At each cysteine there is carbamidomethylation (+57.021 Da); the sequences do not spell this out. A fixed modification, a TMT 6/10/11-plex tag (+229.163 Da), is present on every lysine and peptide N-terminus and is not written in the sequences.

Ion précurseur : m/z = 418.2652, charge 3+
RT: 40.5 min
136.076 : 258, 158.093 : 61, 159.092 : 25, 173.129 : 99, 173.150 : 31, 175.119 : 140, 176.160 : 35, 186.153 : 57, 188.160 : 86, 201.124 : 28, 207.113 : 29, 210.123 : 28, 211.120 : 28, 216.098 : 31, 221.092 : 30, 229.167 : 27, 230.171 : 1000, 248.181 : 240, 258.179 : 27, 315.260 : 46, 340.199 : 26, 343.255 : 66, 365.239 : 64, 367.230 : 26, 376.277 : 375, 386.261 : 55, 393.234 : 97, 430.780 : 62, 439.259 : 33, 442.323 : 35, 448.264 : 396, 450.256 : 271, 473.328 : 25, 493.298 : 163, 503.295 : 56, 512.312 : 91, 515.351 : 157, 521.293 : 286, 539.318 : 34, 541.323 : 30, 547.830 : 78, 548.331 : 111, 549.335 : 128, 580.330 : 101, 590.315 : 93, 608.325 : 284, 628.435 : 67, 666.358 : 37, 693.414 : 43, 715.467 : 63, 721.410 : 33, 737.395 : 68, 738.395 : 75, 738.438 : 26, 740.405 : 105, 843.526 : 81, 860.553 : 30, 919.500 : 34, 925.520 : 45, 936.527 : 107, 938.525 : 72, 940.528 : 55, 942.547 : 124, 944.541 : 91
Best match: YGASLRK
Certainty: near certain, 99%
Chemical formula: C51[13C]8H99N13[15N]2O14; Precursor error: +2.6 ppm; Matched intensity: 55%; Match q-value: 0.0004; Source protein: Large ribosomal subunit protein eL43 (Rpl37a, P61514); Protein positions: 18-24; Measured neutral mass: 1251.774 Da; Order not fixed by the main ion series: none
Matched peaks: 376.277 y1, 860.553 y6, 430.780 y6++, 393.234 b1, 450.256 b2, 521.293 b3, 608.325 b4, 721.410 b5, 439.259 b6++, 515.351 y2-NH3, 258.179 y2-NH3++, 628.435 y3-NH3, 715.467 y4-NH3, 843.526 y6-NH3, 590.315 b4-H2O, 365.239 a1, 493.298 a3, 580.330 a4, 693.414 a5, 216.098 int. GAS, 136.076 imm Y, 230.171 whole tag

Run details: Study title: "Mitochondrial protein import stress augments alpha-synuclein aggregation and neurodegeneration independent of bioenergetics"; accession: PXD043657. The sample was taken from Mus musculus. Experimental condition: material: spinal cord, Triton X-100 insoluble fraction; extract: 0.5% Triton X-100 insoluble fraction. The protein sample was treated with trypsin for digestion. The instrument was Orbitrap Fusion Lumos.